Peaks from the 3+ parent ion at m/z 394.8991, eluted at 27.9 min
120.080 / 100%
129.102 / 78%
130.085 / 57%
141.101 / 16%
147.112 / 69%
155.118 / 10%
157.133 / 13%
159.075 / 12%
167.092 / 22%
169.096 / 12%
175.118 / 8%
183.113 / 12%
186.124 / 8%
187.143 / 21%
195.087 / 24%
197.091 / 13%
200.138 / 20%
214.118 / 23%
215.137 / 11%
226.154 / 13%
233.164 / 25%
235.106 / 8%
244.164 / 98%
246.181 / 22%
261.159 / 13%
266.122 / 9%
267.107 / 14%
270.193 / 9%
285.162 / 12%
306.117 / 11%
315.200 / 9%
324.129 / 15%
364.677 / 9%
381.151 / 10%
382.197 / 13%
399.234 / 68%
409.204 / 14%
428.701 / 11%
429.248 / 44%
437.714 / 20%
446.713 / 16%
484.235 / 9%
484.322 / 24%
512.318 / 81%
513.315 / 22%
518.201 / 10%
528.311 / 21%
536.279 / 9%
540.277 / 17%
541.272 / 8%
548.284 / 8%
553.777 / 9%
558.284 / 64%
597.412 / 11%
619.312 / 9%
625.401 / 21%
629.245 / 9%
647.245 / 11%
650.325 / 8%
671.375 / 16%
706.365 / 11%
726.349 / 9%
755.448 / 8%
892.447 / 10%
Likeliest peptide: RLELIENAPK (confidence 99%)
Modified residues: none; Monoisotopic mass: 1181.6768 Da; Precursor error: -1.1 ppm; Protein: Dynactin subunit 4 (dnc-4, Q18194); Protein positions: 135-144
What each peak is: 244.164 is y(2), 512.318 is b(4), 129.102 is y(1)-H2O, 147.112 is y(1), 399.234 is b(3), 558.284 is y(5), 130.085 is y(1)-NH3, 429.248 is y(4), 484.322 is a(4), 625.401 is b(5), 540.277 is y(5)-H2O, 141.101 is internal-AP-CO, 671.375 is y(6), 226.154 is y(2)-H2O, 169.096 is internal-AP, 270.193 is b(2), 315.200 is y(3), 541.272 is y(5)-NH3

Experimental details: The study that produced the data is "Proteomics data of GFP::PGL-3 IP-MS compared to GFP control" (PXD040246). This one is from Caenorhabditis elegans. Experimental condition: material: embryos; treatment: heat stress (26 °C); extract: GFP-Trap immunoprecipitation. The peptides come from proteins digested with trypsin. The instrument in this experiment was Orbitrap Exploris 480; ions were fragmented by HCD.